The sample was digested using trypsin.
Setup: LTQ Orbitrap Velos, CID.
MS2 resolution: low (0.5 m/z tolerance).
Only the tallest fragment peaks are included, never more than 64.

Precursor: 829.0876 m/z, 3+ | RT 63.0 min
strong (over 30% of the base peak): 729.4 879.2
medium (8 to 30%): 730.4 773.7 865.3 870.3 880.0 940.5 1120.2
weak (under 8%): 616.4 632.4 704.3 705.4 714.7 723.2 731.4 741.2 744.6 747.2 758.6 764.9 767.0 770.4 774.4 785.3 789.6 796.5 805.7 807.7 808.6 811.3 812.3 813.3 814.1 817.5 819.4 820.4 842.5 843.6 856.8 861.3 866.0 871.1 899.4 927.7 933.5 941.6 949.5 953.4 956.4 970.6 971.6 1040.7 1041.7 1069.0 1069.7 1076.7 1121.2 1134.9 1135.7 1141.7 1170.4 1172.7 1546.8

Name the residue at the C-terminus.
It is lysine (K).

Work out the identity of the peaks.
879.2 → b16²⁺
729.4 → y7
940.5 → b9
773.7 → y14²⁺
941.6 → b9 13C
842.5 → y8
970.6 → y9
632.4 → y6
616.4 → b6
971.6 → y9 13C
1172.7 → y11
843.6 → y8 13C

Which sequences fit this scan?
GIDTTKNPIPFEMAQIPGPEMAK
Reliability: fairly confident

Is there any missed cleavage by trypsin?
Total missed: 1 (after K6).

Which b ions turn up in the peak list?
b6, b9 and b16.